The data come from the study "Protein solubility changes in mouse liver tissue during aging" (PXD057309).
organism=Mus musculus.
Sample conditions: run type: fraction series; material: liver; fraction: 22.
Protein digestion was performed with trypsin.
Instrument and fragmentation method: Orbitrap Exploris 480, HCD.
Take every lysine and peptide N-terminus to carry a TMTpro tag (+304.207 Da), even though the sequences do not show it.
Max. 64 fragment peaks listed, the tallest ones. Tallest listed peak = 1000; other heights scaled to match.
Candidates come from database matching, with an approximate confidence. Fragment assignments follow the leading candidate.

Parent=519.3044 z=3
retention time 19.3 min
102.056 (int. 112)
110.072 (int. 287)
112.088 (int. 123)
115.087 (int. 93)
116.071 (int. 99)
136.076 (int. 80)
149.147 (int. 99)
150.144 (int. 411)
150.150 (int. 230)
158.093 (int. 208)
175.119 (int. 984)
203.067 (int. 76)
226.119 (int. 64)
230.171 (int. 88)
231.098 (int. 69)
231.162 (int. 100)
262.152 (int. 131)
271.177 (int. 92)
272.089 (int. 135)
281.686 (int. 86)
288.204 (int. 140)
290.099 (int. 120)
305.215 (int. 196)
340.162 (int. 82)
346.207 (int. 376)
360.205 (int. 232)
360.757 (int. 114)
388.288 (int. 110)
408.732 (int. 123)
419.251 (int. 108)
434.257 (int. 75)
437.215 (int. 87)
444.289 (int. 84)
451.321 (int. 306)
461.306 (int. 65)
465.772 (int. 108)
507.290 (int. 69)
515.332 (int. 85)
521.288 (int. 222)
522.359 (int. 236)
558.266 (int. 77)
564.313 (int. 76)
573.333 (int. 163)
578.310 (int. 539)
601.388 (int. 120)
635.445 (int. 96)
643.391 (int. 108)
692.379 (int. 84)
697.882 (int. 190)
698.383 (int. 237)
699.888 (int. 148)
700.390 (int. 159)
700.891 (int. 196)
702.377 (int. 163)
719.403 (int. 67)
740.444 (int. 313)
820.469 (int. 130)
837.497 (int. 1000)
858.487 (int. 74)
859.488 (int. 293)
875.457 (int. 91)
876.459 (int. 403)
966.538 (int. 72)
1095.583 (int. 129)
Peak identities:
y_1: 175.119
y_2: 288.204
y_4: 515.332
y_5: 643.391
y_6: 740.444
y_7: 837.497
y_7^2+: 419.251
y_8: 966.538
y_9: 1095.583
b_1^2+: 231.162
b_3: 719.403
b_3^2+: 360.205
b_4^2+: 408.732
b_6^2+: 521.288
b_7^2+: 578.310
y_1-NH3: 158.093
y_2-NH3: 271.177
y_7-NH3: 820.469
b_2-NH3: 573.333
b_3-NH3: 702.377
int. PQ: 226.119
int. PQN: 340.162
int. PPQN: 437.215
immonium E: 102.056
immonium R-NH3: 112.088
whole tag: 305.215
Hits:
1. REEPPQNLLR [99%]
Modified residues: only the fixed ones
Chemical formula: C61[13C]7H115N19[15N]2O20
Monoisotopic mass: 1554.8803 Da
Error: +7.1 ppm
Backbone bonds with an ion: 9 of 9
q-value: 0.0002
Species: Mus musculus
Residues whose order the peaks leave open: none